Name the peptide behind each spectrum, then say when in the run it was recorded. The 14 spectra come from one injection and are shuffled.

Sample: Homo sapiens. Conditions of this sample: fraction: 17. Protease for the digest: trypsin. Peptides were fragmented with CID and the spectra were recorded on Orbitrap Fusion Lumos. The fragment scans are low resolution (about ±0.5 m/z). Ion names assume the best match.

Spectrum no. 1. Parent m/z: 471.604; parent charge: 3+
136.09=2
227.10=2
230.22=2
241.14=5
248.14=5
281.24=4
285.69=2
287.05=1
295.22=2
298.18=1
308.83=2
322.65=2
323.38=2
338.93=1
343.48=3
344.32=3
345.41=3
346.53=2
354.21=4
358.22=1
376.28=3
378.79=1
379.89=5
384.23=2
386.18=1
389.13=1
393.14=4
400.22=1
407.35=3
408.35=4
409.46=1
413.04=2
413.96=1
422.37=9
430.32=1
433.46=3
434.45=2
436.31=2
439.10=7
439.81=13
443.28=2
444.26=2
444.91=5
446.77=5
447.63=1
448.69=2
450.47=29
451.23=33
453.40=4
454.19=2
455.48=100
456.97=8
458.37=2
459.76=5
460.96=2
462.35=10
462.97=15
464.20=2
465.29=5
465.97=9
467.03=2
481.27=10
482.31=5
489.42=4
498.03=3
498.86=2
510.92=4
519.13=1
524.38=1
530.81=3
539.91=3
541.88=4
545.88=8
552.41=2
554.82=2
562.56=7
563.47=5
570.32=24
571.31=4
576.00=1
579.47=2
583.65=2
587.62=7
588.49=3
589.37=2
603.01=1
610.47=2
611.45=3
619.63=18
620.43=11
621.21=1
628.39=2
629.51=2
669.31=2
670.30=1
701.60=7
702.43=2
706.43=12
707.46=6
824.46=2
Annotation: 455.48 y4-H2O; 570.32 y5; 619.63 b10 2+; 706.43 b5; 481.27 b3; 465.97 precursor-H2O 3+; 422.37 b6 2+; 453.40 a3; 571.31 y5 iso1
Candidate: [+229.1629]-GPPPQHPLQGR (probable, 90%)
Recorded at 23.2 min

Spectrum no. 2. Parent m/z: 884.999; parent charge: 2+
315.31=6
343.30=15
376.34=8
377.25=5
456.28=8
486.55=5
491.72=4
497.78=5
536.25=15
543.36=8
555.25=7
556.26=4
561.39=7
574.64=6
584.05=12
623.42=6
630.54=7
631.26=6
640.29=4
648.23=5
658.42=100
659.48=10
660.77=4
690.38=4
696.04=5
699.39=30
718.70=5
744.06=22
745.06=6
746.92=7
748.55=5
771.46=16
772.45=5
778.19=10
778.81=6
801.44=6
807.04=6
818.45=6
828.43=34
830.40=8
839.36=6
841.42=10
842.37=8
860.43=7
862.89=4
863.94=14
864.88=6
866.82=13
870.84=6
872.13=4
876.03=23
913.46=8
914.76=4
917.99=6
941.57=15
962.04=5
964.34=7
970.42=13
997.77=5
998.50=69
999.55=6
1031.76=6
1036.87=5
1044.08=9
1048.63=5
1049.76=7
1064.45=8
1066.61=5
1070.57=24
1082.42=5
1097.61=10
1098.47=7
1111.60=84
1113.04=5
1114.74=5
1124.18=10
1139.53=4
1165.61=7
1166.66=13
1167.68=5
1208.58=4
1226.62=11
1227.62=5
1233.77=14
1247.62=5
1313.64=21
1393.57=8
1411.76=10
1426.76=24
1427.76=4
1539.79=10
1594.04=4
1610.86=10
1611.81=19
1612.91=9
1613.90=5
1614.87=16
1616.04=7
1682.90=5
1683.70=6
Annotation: 658.42 b4; 1111.60 y7; 998.50 y6; 828.43 y4; 699.39 y3; 1070.57 b8; 1426.76 y10; 876.03 precursor-H2O 2+; 1313.64 y9; 771.46 b5; 343.30 b1; 941.57 b7 or y5; 536.25 y2; 1233.77 b9; 1226.62 y8; 659.48 b4 iso1; 376.34 y1; 543.36 b3; 1393.57 b10; 456.28 b2; 999.55 y6 iso1; 315.31 a1; 772.45 b5 iso1; 1227.62 y8 iso1; 1427.76 y10 iso1; 640.29 b4-H2O; 1208.58 y8-H2O
Candidate: [+229.1629]-ILSDIGLEYC[+57.0215]K[+229.1629] (confident, 99%)
Recorded at 113.1 min

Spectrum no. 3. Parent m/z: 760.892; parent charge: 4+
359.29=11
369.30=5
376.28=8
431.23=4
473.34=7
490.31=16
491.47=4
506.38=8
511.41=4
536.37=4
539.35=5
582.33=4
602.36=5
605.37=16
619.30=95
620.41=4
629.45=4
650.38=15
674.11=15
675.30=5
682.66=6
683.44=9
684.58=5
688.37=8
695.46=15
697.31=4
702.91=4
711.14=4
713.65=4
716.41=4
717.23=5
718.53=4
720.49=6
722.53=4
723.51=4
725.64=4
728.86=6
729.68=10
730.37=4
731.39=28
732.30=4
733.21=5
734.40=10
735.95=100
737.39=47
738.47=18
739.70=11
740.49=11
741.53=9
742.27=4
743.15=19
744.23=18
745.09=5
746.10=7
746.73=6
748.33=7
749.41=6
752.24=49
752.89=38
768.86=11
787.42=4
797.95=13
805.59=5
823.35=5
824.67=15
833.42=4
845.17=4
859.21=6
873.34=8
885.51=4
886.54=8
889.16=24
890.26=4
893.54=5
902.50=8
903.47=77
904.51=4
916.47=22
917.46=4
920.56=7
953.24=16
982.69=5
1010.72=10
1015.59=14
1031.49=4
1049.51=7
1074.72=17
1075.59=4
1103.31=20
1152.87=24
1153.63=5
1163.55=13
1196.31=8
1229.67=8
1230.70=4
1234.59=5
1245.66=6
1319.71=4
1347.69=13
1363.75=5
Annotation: 903.47 b6; 737.39 y4; 752.89 y11-H2O 2+; 1152.87 b16 2+; 889.16 b11 2+; 1103.31 b15 2+; 738.47 y4 iso1; 1074.72 b14 2+; 953.24 b12 2+; 490.31 y2; 695.46 b8 2+; 650.38 y3; 824.67 b10 2+; 1015.59 b7-NH3; 740.49 b5; 359.29 y1-NH3; 1010.72 b13 2+; 376.28 y1; 886.54 b6-NH3; 893.54 y6; 885.51 b6-H2O; 904.51 b6 iso1; 697.31 y10 2+; 491.47 y2 iso1
Candidate: [+229.1629]-QAPLTYEK[+229.1629]EEEQDQGVSC[+57.0215]NK[+229.1629] (confident, 99%)
Recorded at 57.2 min

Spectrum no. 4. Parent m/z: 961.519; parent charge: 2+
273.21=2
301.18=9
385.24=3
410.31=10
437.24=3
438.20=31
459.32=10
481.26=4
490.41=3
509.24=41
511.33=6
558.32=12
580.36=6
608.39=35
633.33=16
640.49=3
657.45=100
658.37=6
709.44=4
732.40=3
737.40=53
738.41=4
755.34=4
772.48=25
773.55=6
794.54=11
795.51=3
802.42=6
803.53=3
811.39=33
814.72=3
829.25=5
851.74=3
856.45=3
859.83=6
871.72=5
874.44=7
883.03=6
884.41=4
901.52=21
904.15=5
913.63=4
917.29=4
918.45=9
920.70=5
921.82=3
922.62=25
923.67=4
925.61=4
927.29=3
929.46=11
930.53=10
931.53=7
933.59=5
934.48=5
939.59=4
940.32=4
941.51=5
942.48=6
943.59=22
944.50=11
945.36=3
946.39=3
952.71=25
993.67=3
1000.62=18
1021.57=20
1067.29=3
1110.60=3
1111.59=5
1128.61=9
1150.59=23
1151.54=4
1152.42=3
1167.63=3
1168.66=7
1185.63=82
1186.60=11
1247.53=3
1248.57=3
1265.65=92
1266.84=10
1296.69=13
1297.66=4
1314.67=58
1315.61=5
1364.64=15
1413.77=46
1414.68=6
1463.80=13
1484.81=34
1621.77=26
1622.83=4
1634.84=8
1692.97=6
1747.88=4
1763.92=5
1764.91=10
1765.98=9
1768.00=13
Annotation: 657.45 y6; 1265.65 b10; 1185.63 y11; 1314.67 y12; 737.40 b5; 1413.77 y13; 509.24 b3; 608.39 b4; 1484.81 y14; 811.39 y15 2+; 438.20 b2; 1621.77 y15; 952.71 precursor-H2O 2+; 922.62 b7; 772.48 y7; 1150.59 b9; 901.52 y8; 1021.57 b8; 1000.62 y9; 633.33 b10 2+; 1364.64 b11; 1463.80 b12; 1296.69 y12-H2O; 558.32 y5; 1186.60 y11 iso1; 794.54 b6; 1266.84 b10 iso1; 459.32 y4; 410.31 a2; 1128.61 y10; 301.18 b1; 1634.84 b14; 1168.66 y11-NH3; 1414.68 y13 iso1; 773.55 y7 iso1; 580.36 a4; 658.37 y6 iso1; 1111.59 y10-NH3; 1315.61 y12 iso1; 1747.88 b15; 923.67 b7 iso1; 709.44 a5; 755.34 y7-NH3; 738.41 b5 iso1; 884.41 y8-NH3; 481.26 a3; 1151.54 b9 iso1; 1622.83 y15 iso1; 1110.60 y10-H2O; 1248.57 b10-NH3; 993.67 a8; 795.51 b6 iso1; 385.24 y3-NH3; 1167.63 y11-H2O; 273.21 a1
Candidate: [+229.1629]-AHAVEGQVEDVVGNLR (confident, 99%)
Recorded at 77.3 min

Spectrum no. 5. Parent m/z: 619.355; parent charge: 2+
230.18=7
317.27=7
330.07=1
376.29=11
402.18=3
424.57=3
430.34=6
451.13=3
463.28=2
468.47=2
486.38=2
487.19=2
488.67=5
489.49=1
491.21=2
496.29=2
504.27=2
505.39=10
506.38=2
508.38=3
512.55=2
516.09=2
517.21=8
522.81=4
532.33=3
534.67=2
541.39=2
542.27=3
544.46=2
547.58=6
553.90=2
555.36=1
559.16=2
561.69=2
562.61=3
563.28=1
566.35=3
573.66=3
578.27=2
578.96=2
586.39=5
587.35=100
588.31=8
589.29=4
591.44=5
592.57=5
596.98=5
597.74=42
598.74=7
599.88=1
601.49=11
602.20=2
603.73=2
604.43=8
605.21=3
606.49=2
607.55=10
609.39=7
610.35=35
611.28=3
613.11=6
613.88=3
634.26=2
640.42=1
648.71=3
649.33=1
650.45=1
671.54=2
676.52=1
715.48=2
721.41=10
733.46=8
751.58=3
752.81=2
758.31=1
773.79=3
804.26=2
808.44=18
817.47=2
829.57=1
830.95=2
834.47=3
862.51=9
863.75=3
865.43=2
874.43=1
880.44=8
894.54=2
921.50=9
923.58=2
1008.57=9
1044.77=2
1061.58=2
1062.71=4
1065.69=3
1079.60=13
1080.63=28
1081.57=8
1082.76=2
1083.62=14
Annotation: 587.35 b4-NH3; 610.35 precursor-H2O 2+; 808.44 y5; 376.29 y1; 505.39 y2; 721.41 y4; 862.51 b6; 921.50 y6; 733.46 b5; 588.31 b4-NH3 iso1; 604.43 b4; 317.27 b1; 430.34 b2; 586.39 b4-H2O; 834.47 a6; 506.38 y2 iso1
Candidate: [+229.1629]-SLSSEEK[+229.1629] (confident, 99%)
Recorded at 32.5 min

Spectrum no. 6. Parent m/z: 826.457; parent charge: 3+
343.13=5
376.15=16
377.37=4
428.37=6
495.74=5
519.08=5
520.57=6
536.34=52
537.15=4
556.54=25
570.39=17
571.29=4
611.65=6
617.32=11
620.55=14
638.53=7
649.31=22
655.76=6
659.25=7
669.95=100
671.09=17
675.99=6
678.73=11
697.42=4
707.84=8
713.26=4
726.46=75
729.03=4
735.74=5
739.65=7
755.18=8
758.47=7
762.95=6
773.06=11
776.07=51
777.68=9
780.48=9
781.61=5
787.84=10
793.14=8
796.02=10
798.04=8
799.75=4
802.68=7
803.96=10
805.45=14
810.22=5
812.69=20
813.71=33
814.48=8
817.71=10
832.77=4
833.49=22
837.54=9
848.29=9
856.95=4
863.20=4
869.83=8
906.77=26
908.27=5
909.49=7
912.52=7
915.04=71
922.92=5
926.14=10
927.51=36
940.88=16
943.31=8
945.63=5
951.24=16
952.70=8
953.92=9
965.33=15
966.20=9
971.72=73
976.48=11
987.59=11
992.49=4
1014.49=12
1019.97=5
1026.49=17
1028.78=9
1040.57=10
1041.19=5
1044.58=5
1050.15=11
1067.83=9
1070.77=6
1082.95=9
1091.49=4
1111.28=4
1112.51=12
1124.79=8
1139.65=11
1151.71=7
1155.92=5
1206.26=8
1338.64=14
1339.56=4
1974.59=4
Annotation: 669.95 b10 2+; 726.46 b11 2+; 971.72 b15 2+; 915.04 b14 2+; 536.34 y2; 776.07 b12 2+; 927.51 y5; 556.54 b8 2+; 833.49 b13 2+; 649.31 y3; 1026.49 y6; 570.39 y7 2+; 376.15 y1; 1338.64 b10; 620.55 b9 2+; 1139.65 y7; 1040.57 b7; 953.92 y14 2+; 909.49 y5-H2O; 912.52 b6; 537.15 y2 iso1; 1339.56 b10 iso1
Candidate: [+229.1629]-VNQNNLQAQVIVDYLC[+57.0215]K[+229.1629] (confident, 99%)
Recorded at 120.7 min

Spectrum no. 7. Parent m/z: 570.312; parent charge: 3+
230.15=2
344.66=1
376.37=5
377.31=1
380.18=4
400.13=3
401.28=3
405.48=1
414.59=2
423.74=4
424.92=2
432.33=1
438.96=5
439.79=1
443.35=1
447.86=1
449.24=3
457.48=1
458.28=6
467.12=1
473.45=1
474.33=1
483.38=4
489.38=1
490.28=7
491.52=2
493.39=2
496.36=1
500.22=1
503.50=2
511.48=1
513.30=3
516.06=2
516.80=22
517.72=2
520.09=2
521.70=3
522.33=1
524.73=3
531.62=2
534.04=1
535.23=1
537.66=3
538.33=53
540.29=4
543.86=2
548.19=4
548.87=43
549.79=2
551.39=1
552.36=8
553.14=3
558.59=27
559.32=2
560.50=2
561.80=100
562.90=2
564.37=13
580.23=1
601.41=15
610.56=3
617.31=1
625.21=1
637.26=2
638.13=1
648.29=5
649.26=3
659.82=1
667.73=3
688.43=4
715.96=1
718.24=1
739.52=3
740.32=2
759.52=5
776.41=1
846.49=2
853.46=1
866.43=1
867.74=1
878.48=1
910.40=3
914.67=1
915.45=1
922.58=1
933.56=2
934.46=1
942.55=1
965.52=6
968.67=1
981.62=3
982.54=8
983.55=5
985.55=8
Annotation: 561.80 y3; 601.41 b11-H2O 2+; 564.37 precursor-H2O 3+; 490.28 y2; 376.37 y1; 688.43 b5; 562.90 y3 iso1; 377.31 y1 iso1
Candidate: [+229.1629]-TSAQAASSQSANK[+229.1629] (confident, 99%)
Recorded at 21.3 min

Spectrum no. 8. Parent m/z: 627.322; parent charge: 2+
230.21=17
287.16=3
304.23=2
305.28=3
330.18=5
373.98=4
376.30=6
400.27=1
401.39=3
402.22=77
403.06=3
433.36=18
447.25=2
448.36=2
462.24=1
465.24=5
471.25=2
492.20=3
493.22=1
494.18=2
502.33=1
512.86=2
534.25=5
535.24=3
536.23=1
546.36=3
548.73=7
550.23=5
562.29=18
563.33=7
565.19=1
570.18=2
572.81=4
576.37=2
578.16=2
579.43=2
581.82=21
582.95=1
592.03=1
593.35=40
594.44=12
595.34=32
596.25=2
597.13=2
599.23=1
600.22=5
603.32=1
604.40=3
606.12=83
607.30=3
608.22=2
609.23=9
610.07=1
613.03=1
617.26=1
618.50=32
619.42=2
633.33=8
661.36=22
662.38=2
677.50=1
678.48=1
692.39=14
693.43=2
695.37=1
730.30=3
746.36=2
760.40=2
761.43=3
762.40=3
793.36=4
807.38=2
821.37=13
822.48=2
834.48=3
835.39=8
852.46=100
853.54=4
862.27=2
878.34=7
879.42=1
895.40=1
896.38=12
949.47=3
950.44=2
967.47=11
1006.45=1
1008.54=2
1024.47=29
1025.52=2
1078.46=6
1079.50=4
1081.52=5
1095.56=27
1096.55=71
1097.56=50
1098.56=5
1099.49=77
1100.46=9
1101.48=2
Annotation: 852.46 y5; 402.22 b2; 593.35 y3; 618.50 precursor-H2O 2+; 661.36 b4; 433.36 y2; 562.29 b3; 692.39 y4; 821.37 b5; 594.44 y3 iso1; 967.47 y6; 633.33 a4; 835.39 y5-NH3; 878.34 b6; 563.33 b3 iso1; 376.30 y1; 534.25 a3; 853.54 y5 iso1; 793.36 a5; 949.47 y6-H2O; 403.06 b2 iso1; 287.16 b1; 834.48 y5-H2O; 662.38 b4 iso1; 693.43 y4 iso1; 822.48 b5 iso1; 879.42 b6 iso1
Candidate: [+229.1629]-GDC[+57.0215]VC[+57.0215]GK[+229.1629] (confident, 99%)
Recorded at 27.2 min

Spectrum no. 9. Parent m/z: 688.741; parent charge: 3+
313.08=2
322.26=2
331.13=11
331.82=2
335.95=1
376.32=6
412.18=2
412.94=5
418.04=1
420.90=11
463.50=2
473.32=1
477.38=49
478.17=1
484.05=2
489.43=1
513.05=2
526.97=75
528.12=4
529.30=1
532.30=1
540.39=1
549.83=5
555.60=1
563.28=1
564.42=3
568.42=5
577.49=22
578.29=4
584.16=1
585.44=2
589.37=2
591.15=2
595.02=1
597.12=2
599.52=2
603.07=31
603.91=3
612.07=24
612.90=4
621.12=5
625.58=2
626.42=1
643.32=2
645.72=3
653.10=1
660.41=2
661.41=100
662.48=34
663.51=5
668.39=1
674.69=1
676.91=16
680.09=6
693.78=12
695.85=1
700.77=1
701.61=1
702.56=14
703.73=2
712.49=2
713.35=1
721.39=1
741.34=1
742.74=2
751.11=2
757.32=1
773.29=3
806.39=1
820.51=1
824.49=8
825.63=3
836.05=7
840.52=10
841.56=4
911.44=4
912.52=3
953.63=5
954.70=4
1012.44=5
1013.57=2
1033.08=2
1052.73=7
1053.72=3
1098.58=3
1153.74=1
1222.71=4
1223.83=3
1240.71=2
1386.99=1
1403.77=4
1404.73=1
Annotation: 661.41 y4; 526.97 b7 2+; 477.38 y2; 662.48 y4 iso1; 612.07 b9-H2O 2+; 577.49 b8 2+; 676.91 y10 2+; 702.56 b10 2+; 693.78 b10-H2O 2+ or b10-NH3 2+; 420.90 b5 2+; 331.13 y4 2+; 840.52 b5; 824.49 y5; 836.05 b13-H2O 2+; 1052.73 b7; 376.32 y1; 1012.44 y7; 568.42 b8-H2O 2+; 621.12 b9 2+; 412.94 y5 2+; 953.63 b6; 1222.71 b9-H2O; 911.44 y6; 1403.77 b10; 841.56 b5 iso1; 825.63 y5 iso1; 1053.72 b7 iso1; 1223.83 b9-H2O iso1; 564.42 y3; 751.11 b11 2+; 712.49 b4; 1013.57 y7 iso1; 1404.73 b10 iso1; 713.35 b4 iso1
Candidate: [+229.1629]-QLLQQLVTSYPSTK[+229.1629] (confident, 99%)
Recorded at 111.9 min

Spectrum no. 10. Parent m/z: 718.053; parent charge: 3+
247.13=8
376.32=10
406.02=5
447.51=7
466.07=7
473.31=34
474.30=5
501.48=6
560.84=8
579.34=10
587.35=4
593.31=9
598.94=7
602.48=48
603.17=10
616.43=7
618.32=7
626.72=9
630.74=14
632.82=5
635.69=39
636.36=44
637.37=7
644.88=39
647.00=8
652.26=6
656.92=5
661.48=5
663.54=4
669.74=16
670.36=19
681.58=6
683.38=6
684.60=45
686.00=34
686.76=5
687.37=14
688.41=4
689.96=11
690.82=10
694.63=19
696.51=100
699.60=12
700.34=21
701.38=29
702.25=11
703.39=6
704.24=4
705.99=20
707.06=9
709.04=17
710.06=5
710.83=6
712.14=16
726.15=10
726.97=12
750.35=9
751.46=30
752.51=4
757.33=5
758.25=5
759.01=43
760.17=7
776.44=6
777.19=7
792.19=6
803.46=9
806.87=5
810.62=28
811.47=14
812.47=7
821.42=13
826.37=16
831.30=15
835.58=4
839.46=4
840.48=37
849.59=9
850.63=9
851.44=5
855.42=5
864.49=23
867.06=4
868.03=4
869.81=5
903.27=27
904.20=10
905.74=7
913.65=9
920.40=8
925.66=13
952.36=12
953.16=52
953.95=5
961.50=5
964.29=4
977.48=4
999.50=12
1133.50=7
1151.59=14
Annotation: 636.36 y3; 759.01 b13 2+; 644.88 b11 2+; 840.48 b14 2+; 473.31 y2; 751.46 y4; 701.38 b12 2+; 864.49 y5; 712.14 precursor-H2O 3+; 831.30 b6-H2O or b14-H2O 2+; 1151.59 b10; 821.42 a6; 376.32 y1; 849.59 b6; 920.40 b7; 637.37 y3 iso1; 618.32 y3-H2O; 474.30 y2 iso1; 977.48 b8; 752.51 y4 iso1
Candidate: [+229.1629]-LSTFGNAGSSHLDYPK[+229.1629] (confident, 99%)
Recorded at 76.4 min

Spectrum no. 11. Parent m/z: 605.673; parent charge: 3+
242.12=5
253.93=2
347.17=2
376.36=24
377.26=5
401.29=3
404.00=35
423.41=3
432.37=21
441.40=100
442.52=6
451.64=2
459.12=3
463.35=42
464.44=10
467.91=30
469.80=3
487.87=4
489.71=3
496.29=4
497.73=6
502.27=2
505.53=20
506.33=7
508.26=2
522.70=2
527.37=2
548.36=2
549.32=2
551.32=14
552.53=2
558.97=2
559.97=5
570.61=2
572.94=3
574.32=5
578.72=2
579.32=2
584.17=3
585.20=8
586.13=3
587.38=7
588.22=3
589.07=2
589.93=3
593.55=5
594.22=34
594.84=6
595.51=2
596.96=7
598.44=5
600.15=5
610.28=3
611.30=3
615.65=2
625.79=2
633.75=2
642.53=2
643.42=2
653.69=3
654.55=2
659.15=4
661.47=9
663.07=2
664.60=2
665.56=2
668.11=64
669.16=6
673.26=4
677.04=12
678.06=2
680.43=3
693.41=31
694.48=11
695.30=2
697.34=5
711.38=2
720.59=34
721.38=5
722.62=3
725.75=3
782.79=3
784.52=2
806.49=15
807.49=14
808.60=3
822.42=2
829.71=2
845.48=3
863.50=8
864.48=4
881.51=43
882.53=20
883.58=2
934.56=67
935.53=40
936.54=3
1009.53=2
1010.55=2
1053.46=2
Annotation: 441.40 y6 2+; 934.56 b6; 668.11 b10-H2O 2+ or y10 2+; 881.51 y6; 463.35 y2; 935.53 b6 iso1; 404.00 b5 2+; 720.59 b11 2+; 594.22 b3 or b9-H2O 2+; 693.41 b4; 467.91 b6 2+; 376.36 y1; 432.37 y6-H2O 2+; 505.53 y7 2+; 882.53 y6 iso1; 806.49 b5; 677.04 b10 2+; 694.48 b4 iso1; 464.44 y2 iso1; 377.26 y1 iso1; 680.43 y4-NH3; 1009.53 y7
Candidate: [+229.1629]-YSNVIQPSSFSK[+229.1629] (confident, 99%)
Recorded at 79.2 min

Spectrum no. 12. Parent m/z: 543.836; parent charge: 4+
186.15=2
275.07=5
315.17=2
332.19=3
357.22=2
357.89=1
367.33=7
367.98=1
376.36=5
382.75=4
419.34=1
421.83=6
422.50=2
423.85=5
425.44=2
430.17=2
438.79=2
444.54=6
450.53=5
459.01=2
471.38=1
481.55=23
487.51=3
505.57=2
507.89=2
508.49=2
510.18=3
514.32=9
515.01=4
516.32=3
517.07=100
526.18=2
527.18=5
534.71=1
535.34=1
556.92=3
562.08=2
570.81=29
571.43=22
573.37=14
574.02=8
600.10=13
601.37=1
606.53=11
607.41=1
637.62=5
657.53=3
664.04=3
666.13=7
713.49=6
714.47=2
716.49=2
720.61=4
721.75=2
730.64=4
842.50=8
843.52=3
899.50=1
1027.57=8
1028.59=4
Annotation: 517.07 y5 2+; 570.81 b8 2+; 481.55 y4 2+ or y9-H2O 3+; 573.37 y6 2+; 606.53 b9 2+; 514.32 b7 2+; 842.50 b5; 1027.57 b7; 666.13 y8 2+; 367.33 y2 2+; 713.49 b4; 376.36 y1; 637.62 y7 2+; 423.85 y3 2+; 730.64 y9 2+; 720.61 b11 2+; 1028.59 b7 iso1; 843.52 b5 iso1; 664.04 b10 2+; 714.47 b4 iso1; 899.50 b6
Candidate: [+229.1629]-LQELEGQIADLK[+229.1629]K[+229.1629] (confident, 99%)
Recorded at 114.0 min

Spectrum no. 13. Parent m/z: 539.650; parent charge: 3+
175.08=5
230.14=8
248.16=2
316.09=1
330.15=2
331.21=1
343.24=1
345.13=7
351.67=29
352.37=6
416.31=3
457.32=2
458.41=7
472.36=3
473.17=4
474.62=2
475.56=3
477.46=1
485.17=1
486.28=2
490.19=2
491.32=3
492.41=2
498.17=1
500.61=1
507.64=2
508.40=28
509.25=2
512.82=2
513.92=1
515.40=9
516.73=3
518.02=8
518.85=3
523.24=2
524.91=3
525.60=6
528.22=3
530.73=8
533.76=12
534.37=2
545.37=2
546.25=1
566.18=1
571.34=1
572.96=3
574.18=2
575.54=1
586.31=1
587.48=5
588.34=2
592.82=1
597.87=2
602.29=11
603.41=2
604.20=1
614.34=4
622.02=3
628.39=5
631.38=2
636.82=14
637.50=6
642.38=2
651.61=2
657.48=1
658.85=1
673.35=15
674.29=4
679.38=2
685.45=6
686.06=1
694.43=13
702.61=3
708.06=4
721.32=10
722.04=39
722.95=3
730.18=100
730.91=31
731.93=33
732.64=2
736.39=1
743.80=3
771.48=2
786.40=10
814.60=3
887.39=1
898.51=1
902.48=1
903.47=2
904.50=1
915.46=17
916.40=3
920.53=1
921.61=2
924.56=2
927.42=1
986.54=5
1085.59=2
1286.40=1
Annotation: 722.04 b9 2+; 351.67 y4 2+; 508.40 y7 2+; 915.46 b6; 673.35 b4; 636.82 y9 2+; 533.76 precursor-H2O 3+; 602.29 b3; 786.40 b5; 515.40 y2-NH3; 345.13 b1; 458.41 b6 2+; 685.45 y4-NH3; 986.54 b7; 175.08 y1; 674.29 b4 iso1; 473.17 b2; 572.96 y8 2+; 416.31 y5 2+; 702.61 y4; 916.40 b6 iso1; 603.41 b3 iso1; 1085.59 b8
Candidate: [+229.1629]-DQEALEAVK[+229.1629]R (confident, 99%)
Recorded at 48.6 min

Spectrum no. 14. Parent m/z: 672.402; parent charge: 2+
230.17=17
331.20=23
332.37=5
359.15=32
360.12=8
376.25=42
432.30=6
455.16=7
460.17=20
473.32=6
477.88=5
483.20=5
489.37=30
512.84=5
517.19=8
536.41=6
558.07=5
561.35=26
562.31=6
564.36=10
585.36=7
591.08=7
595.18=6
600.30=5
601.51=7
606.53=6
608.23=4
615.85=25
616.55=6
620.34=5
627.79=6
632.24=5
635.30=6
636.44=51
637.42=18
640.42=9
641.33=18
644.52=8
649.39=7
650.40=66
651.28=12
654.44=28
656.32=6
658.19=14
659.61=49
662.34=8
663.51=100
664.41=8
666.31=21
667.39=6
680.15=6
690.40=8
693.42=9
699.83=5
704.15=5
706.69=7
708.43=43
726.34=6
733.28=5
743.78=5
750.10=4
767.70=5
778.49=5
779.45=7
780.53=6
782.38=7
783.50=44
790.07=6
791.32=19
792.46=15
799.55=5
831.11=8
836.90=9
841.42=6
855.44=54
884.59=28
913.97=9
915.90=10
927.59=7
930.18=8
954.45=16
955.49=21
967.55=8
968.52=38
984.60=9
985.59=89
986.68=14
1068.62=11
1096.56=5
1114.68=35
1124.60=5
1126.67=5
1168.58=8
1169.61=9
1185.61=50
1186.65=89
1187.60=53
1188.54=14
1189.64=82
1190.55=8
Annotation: 663.51 precursor-H2O 2+; 985.59 y6; 855.44 b5; 636.44 y3; 783.50 y4; 708.43 b4; 376.25 y1; 968.52 b6; 359.15 b1; 489.37 y2; 884.59 y5; 561.35 b3; 331.20 a1; 460.17 b2; 637.42 y3 iso1; 986.68 y6 iso1; 360.12 b1 iso1; 690.40 b4-H2O; 967.55 y6-H2O; 562.31 b3 iso1; 432.30 a2
Candidate: [+229.1629]-ETTFFLK[+229.1629] (confident, 99%)
Recorded at 93.1 min